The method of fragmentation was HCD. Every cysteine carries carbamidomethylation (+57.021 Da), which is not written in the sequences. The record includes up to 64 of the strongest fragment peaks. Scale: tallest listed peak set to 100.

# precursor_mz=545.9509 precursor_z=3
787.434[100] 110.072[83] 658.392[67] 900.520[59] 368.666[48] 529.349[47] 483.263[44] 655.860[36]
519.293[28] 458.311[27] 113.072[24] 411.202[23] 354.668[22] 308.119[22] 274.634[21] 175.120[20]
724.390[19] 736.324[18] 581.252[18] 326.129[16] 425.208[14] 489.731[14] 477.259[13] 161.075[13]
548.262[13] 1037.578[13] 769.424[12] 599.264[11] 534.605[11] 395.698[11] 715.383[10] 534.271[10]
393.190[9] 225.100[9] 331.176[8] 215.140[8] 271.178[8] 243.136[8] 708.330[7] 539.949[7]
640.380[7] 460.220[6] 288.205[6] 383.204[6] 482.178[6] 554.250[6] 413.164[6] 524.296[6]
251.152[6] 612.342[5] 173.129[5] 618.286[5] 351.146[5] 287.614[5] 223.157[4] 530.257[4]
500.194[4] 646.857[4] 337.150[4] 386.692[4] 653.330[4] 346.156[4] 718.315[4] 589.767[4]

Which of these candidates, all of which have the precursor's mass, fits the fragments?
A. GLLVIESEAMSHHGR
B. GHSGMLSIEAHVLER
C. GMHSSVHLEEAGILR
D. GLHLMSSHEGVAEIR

Option: C; peptide: GMHSSVHLEEAGILR.

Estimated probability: 0.99
Peak identities: {"Imm-H": 110.072, "a2": 161.075, "y1": 175.120, "internal LE-CO": 215.140, "internal HL-CO": 223.157, "internal HS": 225.100, "internal LE": 243.136, "internal HL": 251.152, "y2-NH3": 271.178, "y2": 288.205, "b3-H2O": 308.119, "b3": 326.129, "b7++": 368.666, "internal HSSV": 411.202, "b4": 413.164, "b8++": 425.208, "y4": 458.311, "y13+++": 483.263, "b9++": 489.731, "b5": 500.194, "y9++": 519.293, "y5": 529.349, "parent-H2O+++": 539.949, "b10++": 554.250, "b6-H2O": 581.252, "b11++": 589.767, "b6": 599.264, "y11++": 612.342, "b12++": 618.286, "y6-H2O": 640.380, "y12-H2O++": 646.857, "y12++": 655.860, "y6": 658.392, "a7": 708.330, "y13-H2O++": 715.383, "b7-H2O": 718.315, "y13++": 724.390, "b7": 736.324, "y7-H2O": 769.424, "y7": 787.434, "y8": 900.520, "y9": 1037.578}